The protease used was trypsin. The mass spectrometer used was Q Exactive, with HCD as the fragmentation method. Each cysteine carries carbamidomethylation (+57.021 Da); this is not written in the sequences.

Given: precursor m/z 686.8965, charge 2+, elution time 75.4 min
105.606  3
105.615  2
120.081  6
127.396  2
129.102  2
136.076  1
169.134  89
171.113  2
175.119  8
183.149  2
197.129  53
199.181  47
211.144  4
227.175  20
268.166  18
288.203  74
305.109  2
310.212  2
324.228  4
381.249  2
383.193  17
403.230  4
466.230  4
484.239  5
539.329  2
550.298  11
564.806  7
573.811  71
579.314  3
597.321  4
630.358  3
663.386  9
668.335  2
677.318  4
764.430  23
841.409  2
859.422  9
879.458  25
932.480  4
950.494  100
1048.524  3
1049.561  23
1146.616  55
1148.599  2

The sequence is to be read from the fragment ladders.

The precursor sits at m/z 686.8965 with charge 2+, so the neutral mass is 1371.778 Da.

Beginning at water plus a proton (19.018), read the y ions from the C-terminus:
y1 175.119: +156.101 = R
y2 288.203: +113.084 = L/I
y3 403.230: +115.027 = D
y4 550.298: +147.068 = F
y5 663.386: +113.088 = L/I
y6 764.430: +101.044 = T
y7 879.458: +115.028 = D
y8 950.494: +71.036 = A
y9 1049.561: +99.067 = V
y10 1146.616: +97.055 = P
From the last y ion to the whole peptide (MH+): 226.17 = maybe L/I + L/I

b-ion series, N-terminus onward, starting at 1.007 (a proton):
b2 227.175: +226.168 = maybe L/I + L/I
b3 324.228: +97.053 = P

These steps get as far as [gap 226.168]PVADTLFDLR, leaving the gaps open. Read L as L or I.

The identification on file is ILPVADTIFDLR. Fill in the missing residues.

Gap 226.168 -> IL (226.168)
The peptide's calculated mass is 1371.776 Da.

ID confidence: 99%
Peaks accounted for:
m/z 120.08: imm(F)
m/z 169.13: internal-PV-CO
m/z 171.11: internal-VA
m/z 175.12: y1
m/z 183.15: internal-LP-CO
m/z 197.13: internal-PV
m/z 199.18: a2
m/z 211.14: internal-LP
m/z 227.18: b2
m/z 268.17: internal-PVA
m/z 288.20: y2
m/z 310.21: internal-LPV
m/z 324.23: b3
m/z 381.25: internal-LPVA
m/z 383.19: internal-PVAD
m/z 403.23: y3
m/z 484.24: internal-PVADT
m/z 550.30: y4
m/z 564.81: y10-H2O++
m/z 573.81: y10++
m/z 597.32: internal-PVADTI
m/z 630.36: y11++
m/z 663.39: y5
m/z 764.43: y6
m/z 879.46: y7
m/z 932.48: y8-H2O
m/z 950.49: y8
m/z 1049.56: y9
m/z 1146.62: y10